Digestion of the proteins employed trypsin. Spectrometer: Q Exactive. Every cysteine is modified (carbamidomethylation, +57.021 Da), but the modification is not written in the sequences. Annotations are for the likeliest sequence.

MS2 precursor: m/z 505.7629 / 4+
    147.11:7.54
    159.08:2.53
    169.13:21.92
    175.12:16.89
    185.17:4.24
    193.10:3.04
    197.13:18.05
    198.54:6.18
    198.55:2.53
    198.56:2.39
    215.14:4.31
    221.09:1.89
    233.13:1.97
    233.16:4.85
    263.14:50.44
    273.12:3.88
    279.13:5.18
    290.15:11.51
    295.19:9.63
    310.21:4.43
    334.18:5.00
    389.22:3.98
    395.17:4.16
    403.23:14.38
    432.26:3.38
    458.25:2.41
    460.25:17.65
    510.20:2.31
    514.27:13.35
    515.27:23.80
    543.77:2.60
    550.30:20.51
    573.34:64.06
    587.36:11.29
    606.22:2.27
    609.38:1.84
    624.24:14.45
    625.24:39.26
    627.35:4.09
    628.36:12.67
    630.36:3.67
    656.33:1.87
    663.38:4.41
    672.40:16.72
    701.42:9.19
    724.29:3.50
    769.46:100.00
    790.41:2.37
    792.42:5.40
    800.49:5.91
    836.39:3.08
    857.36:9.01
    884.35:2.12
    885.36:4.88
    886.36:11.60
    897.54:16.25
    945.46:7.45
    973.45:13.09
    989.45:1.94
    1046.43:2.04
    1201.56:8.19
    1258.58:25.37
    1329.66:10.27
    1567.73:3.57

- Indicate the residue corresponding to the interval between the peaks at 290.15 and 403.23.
  The peaks are 113.08 apart, matching leucine or isoleucine (L/I) with residue mass 113.08.

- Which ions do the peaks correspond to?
  175.12 is y1 +R | 290.15 is y2 +D | 403.23 is y3 +I | 550.30 is y4 +F | 663.38 is y5 +L | 836.39 is b7 | 973.45 is b8 +H | 543.77 is b9++ +L | 1201.56 is b10 +D | 1258.58 is b11 +G | 273.12 is y2-NH3 | 185.17 is a2 | 945.46 is a8

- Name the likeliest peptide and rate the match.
  VIQHENDHLDGVLFIDR 99%
Likely co-fragmented peptide: DAAHDGGPYIGYFK [z=3] - 147.11 is y1 | 395.17 is b4 | 514.27 is y4 | 624.24 is b7 | 627.35 is y5 | 790.41 is y6 | 884.35 is b9